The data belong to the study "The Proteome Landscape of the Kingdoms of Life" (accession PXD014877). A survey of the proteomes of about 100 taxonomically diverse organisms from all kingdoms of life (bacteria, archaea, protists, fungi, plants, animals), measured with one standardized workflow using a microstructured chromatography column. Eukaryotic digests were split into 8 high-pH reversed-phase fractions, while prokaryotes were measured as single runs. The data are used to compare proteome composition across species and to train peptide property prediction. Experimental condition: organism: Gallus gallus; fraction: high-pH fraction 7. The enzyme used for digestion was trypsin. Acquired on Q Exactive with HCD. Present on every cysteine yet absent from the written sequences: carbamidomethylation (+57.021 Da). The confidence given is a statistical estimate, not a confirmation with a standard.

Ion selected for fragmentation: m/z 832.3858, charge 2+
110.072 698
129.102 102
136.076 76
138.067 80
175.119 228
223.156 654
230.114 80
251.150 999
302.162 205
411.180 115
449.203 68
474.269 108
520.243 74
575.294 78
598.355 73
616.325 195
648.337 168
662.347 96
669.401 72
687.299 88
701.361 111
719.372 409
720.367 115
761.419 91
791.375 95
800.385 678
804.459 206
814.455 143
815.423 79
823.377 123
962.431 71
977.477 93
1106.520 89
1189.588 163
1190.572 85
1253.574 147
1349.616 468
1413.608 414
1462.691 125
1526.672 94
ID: HLCFENLM[Oxidation]EGIER
Reliability: high, 99%
Other contenders: none
Formula: C70H110N20O23S2
Theoretical neutral mass: 1662.7494 Da
Intensity explained: 66%
Backbone bonds with an ion: 7 of 12
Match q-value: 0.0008
Neutral mass: 1662.757 Da
Stretches of unproven order: N6-E9, G10-E12
Assignments: 175.12 y1; 474.27 y4; 977.48 y8; 1106.52 y9; 1253.57 y10; 1413.61 y11; 1526.67 y12; 251.15 b2; 411.18 b3; 687.30 b5; 1189.59 y10-CH4SO; 1349.62 y11-CH4SO; 1462.69 y12-CH4SO; 449.20 b7-NH3^2+; 223.16 a2; 800.39 parent-CH4SO^2+; 823.38 parent-H2O^2+; 110.07 imm H